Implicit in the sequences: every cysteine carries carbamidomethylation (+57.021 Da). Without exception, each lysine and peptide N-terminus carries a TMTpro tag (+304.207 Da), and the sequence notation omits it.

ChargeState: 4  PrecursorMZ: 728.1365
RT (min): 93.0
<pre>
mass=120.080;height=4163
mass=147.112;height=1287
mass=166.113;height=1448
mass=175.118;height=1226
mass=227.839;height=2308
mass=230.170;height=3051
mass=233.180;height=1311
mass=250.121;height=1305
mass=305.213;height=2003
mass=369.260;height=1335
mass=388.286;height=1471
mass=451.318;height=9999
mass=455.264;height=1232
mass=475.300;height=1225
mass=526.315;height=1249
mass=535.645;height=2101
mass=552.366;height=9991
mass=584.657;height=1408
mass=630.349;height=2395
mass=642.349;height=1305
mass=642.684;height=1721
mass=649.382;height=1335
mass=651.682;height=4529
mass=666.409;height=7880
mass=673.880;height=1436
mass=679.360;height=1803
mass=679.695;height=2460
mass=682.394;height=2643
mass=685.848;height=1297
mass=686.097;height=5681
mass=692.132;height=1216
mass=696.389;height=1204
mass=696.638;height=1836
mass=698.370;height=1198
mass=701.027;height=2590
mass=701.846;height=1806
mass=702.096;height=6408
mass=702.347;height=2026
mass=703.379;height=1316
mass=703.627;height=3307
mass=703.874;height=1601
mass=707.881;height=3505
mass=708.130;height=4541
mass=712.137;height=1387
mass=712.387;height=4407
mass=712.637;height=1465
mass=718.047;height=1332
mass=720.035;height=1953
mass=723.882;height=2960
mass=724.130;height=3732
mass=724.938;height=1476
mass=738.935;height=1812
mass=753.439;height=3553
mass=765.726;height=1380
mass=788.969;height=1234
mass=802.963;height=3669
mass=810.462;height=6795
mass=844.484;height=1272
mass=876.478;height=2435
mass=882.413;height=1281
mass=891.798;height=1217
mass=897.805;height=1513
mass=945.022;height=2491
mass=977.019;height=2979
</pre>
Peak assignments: 451.318 -> y1+ +K | 552.366 -> y2+ +T | 666.409 -> y3+ +N | 753.439 -> y4+ +S | 810.462 -> y5+ +G | 369.260 -> b1++ +K | 475.300 -> b3++ +PD | 682.394 -> b6++ +REE | 455.264 -> b6+++ | 738.935 -> b7++ +I | 802.963 -> b8++ +Q | 535.645 -> b8+++ | 876.478 -> b9++ +M[+15.9949] | 584.657 -> b9+++ | 977.019 -> b11++ +SN | 651.682 -> b11+++ | 649.382 -> y3-NH3+ | 673.880 -> b6-NH3++ | 712.137 -> p-CH4SO++++ | 723.882 -> p-NH3++++ | 305.213 -> whole tag | 712.387 -> p-CH4SO++++ 13C | 712.637 -> p-CH4SO++++ 13C2 | 724.130 -> p-NH3++++ 13C
Best match: KPDREEIQM[+15.9949]SNM[+15.9949]GSNTK - 99%
Mods: oxidation on M9 and oxidation on M12 | Elemental formula: C102[13C]21H208N28[15N]6O41S2 | Calculated monoisotopic mass: 2908.5204 Da | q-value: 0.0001 | Protein match: Catenin delta-1 (CTNND1, O60716) | Protein positions: 882-898 | Order not fixed by the main ion series: P2-D3, R4-E6, S10-N11

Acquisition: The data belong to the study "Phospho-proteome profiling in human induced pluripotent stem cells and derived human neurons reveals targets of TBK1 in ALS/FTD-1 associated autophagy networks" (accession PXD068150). Sample source (organism): Homo sapiens. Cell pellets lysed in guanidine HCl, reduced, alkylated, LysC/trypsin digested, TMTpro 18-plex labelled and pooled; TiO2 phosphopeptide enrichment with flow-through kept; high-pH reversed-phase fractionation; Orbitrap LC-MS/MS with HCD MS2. The sample: method: TMTpro 18-plex, Orbitrap HCD MS2. Protein cleavage by trypsin. The fragments were produced by HCD.